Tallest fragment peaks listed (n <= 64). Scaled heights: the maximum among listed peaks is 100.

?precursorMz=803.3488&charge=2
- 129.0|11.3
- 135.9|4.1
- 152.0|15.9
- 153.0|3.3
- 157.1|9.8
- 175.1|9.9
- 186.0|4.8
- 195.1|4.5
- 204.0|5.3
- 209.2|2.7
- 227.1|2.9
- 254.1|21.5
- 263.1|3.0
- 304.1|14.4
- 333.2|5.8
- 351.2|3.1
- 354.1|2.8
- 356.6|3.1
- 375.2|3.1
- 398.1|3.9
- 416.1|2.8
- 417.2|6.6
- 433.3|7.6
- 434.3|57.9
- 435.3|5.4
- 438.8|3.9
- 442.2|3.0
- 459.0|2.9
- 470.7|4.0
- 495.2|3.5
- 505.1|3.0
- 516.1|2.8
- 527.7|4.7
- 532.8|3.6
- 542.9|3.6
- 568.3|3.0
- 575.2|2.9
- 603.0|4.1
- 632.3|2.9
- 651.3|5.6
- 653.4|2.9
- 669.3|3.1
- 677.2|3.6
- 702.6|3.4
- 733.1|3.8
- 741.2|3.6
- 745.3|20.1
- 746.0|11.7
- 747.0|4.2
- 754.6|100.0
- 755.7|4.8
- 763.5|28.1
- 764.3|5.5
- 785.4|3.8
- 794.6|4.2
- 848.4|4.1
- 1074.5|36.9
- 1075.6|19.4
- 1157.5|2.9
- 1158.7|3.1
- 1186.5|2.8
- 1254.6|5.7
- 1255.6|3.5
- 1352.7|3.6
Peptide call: RPPT(+79.97)PEAQSEEER (99%)
Mods: phosphorylation on T4 | Precursor error: -0.1 ppm | Matched intensity: 55% | Source protein: PAXIP1-associated glutamate-rich protein 1A (Pagr1a, Q99L02) | Taxon: Mus musculus | Measured neutral mass: 1604.683 Da | Order not shown by the fragments: R1-P2, P5-E6, A7-E10
Annotated peaks:
- 129.0|11.3 = a1
- 135.9|4.1 = ?
- 152.0|15.9 = ?
- 153.0|3.3 = ?
- 157.1|9.8 = y1-H2O
- 175.1|9.9 = y1
- 186.0|4.8 = ?
- 195.1|4.5 = ?
- 204.0|5.3 = ?
- 209.2|2.7 = ?
- 227.1|2.9 = ?
- 254.1|21.5 = b2
- 263.1|3.0 = ?
- 304.1|14.4 = y2
- 333.2|5.8 = b3-H2O
- 351.2|3.1 = b3
- 354.1|2.8 = ?
- 356.6|3.1 = ?
- 375.2|3.1 = ?
- 398.1|3.9 = ?
- 416.1|2.8 = ?
- 417.2|6.6 = ?
- 433.3|7.6 = y3
- 434.3|57.9 = b4-H3PO4
- 435.3|5.4 = b4-H3PO4 13C
- 438.8|3.9 = ?
- 442.2|3.0 = ?
- 459.0|2.9 = ?
- 470.7|4.0 = ?
- 495.2|3.5 = ?
- 505.1|3.0 = ?
- 516.1|2.8 = ?
- 527.7|4.7 = ?
- 532.8|3.6 = ?
- 542.9|3.6 = ?
- 568.3|3.0 = ?
- 575.2|2.9 = ?
- 603.0|4.1 = ?
- 632.3|2.9 = y5-NH3
- 651.3|5.6 = ?
- 653.4|2.9 = ?
- 669.3|3.1 = ?
- 677.2|3.6 = ?
- 702.6|3.4 = ?
- 733.1|3.8 = ?
- 741.2|3.6 = ?
- 745.3|20.1 = ?
- 746.0|11.7 = ?
- 747.0|4.2 = ?
- 754.6|100.0 = p-H3PO4^2
- 755.7|4.8 = ?
- 763.5|28.1 = ?
- 764.3|5.5 = ?
- 785.4|3.8 = ?
- 794.6|4.2 = ?
- 848.4|4.1 = y7
- 1074.5|36.9 = y9
- 1075.6|19.4 = ?
- 1157.5|2.9 = y10-H3PO4
- 1158.7|3.1 = ?
- 1186.5|2.8 = ?
- 1254.6|5.7 = y11-H3PO4
- 1255.6|3.5 = ?
- 1352.7|3.6 = y11

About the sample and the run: Sample organism: Mus musculus. Acquired on Orbitrap Fusion Lumos. Fragments were measured at unit resolution, so match them within 0.5 m/z.